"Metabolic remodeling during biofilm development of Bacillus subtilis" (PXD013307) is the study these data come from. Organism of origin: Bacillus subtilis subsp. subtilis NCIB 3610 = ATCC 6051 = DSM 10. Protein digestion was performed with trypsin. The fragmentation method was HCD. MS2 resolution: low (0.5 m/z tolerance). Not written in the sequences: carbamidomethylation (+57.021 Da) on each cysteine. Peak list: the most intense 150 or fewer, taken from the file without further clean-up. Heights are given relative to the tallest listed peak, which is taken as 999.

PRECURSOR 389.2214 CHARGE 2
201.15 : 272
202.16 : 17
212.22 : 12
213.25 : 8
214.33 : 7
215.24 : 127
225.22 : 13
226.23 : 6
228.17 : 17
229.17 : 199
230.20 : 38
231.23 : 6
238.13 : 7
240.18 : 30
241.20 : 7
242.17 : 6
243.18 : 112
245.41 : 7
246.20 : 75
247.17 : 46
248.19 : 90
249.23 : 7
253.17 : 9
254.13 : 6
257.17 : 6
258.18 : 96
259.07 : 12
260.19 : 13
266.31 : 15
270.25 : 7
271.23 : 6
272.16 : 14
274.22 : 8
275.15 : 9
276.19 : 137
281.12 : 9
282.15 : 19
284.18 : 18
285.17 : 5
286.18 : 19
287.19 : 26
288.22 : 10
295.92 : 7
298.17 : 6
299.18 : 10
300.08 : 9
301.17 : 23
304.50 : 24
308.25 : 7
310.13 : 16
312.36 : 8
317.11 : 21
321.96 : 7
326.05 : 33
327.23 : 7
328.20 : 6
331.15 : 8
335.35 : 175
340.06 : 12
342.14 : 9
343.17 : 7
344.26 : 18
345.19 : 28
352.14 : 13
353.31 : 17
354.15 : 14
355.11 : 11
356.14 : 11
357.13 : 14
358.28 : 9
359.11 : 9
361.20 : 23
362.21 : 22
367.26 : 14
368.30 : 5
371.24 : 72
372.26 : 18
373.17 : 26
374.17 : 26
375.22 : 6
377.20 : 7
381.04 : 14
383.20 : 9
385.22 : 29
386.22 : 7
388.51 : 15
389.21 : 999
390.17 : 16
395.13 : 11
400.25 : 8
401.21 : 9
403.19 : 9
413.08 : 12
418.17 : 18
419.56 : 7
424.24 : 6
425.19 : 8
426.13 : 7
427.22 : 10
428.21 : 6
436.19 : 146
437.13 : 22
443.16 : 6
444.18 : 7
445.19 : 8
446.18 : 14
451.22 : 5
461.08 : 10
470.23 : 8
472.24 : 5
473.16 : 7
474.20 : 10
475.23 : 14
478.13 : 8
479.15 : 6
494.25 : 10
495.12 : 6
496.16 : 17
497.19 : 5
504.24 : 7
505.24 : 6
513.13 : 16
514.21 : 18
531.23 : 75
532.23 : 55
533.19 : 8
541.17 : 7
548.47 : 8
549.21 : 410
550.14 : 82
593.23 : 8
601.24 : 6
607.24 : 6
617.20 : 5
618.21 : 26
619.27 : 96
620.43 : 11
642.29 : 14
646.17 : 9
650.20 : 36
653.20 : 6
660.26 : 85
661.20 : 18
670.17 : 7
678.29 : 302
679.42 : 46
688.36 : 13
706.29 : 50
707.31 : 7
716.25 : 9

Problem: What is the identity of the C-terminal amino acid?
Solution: Lysine, symbol K.

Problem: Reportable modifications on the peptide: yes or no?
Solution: Negative.

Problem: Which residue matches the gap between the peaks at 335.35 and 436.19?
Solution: Between the peaks lies a gap of 100.84, matching threonine (T), for which the residue mass is 101.05.

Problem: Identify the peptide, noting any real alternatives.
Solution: VELTSTK
Est. probability: 0.95

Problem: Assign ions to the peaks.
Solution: 201.15 a2; 229.17 b2; 248.19 y2; 335.35 y3; 342.14 b3; 436.19 y4; 437.13 y4 iso1; 531.23 y5-H2O; 549.21 y5; 550.14 y5 iso1; 660.26 y6-H2O; 661.20 y6-H2O iso1; 678.29 y6; 679.42 y6 iso1